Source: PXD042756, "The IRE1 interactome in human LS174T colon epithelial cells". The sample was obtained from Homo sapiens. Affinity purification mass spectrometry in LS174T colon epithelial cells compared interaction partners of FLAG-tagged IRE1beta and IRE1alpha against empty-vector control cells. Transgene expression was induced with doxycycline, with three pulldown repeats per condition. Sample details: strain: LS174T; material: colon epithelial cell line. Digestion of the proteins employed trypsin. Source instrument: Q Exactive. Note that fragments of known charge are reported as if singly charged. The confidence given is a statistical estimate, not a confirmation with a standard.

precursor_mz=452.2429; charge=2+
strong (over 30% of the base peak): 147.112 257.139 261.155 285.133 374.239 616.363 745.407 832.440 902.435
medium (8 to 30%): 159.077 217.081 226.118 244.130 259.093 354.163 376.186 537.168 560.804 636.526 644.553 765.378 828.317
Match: ASEELLNK
Match confidence: 0.99
Chemical formula: C38H66N10O15 | Calculated mass: 902.4709 Da | Mass error: +0.4 ppm | Explained intensity: 59% | Backbone bonds with an ion: 6 of 7 | Protein match: Unconventional myosin-Ib (MYO1B, O43795) | Location: 215-222 | Termini: one end was not made by the enzyme | Residues the ladder does not order: E4-L5
Peaks accounted for: 147.112 y1; 261.155 y2; 374.239 y3; 616.363 y5; 745.407 y6; 832.440 y7; 159.077 b2; 244.130 y2-NH3; 217.081 internal SE; 259.093 internal EE